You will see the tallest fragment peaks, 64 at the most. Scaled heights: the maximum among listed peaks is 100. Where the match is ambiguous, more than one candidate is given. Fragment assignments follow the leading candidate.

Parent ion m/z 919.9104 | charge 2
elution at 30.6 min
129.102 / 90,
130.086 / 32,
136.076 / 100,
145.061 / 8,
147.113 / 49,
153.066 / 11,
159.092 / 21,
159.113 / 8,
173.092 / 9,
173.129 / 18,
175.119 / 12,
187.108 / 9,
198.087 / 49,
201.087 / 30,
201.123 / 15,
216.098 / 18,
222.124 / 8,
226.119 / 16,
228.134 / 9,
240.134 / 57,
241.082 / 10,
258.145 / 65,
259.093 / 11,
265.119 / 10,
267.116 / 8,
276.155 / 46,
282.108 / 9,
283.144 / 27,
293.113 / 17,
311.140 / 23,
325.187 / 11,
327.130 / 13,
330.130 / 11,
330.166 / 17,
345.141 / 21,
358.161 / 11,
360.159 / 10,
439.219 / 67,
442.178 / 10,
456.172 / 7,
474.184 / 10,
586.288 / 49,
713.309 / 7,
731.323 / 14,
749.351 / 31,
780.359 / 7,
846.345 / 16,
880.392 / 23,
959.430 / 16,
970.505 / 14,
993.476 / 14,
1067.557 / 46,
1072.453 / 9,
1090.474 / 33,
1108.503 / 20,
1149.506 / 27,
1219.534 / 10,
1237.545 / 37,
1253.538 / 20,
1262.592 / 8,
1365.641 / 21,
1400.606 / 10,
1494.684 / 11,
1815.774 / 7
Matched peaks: {"y(1)": 147.11, "y(2)": 276.16, "y(3)": 439.22, "y(4)": 586.29, "y(5)": 749.35, "y(6)": 880.39, "y(7)": 993.48, "y(8)": 1108.50, "y(9)": 1237.55, "y(10)": 1365.64, "y(11)": 1494.68, "b(2)": 145.06, "b(3)": 216.10, "b(4)": 345.14, "b(5)": 474.18, "b(7)": 731.32, "b(8)": 846.35, "b(9)": 959.43, "b(10)": 1090.47, "b(11)": 1253.54, "b(12)": 1400.61, "y(1)-H2O": 129.10, "y(1)-NH3": 130.09, "y(2)-H2O": 258.15, "y(9)-H2O": 1219.53, "b(3)-H2O": 198.09, "b(4)-H2O": 327.13, "b(5)-H2O": 456.17, "b(7)-H2O": 713.31, "b(10)-H2O": 1072.45, "internal AE-CO": 173.09, "internal AE": 201.09, "internal EE-H2O": 241.08, "internal EE": 259.09, "internal YE-CO": 265.12, "internal YF-CO": 283.14, "internal YE": 293.11, "internal YF": 311.14, "internal AEE": 330.13, "internal EDL": 358.16, "internal DLM": 360.16, "internal MYF": 442.18, "immonium Y": 136.08}
Peptide matches:
  GSAEEKEDLMYFYEK, probability 99%
Modifications: none | Elemental formula: C82H119N17O29S | Precursor error: -1.0 ppm | Intensity explained: 77% | Bonds covered: 13 of 14 | Protein match: DnaJ protein, putative (PF3D7_1473200, Q8IKA6) | Residues: 289-303 | Organism: Plasmodium falciparum | Precursor neutral mass: 1837.806 Da | Order not fixed by the main ion series: G1-S2

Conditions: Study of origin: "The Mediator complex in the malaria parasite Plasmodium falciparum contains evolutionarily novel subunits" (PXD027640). This sample is of Plasmodium falciparum 3D7 origin. Cleavage enzyme: trypsin. Recorded on Q Exactive.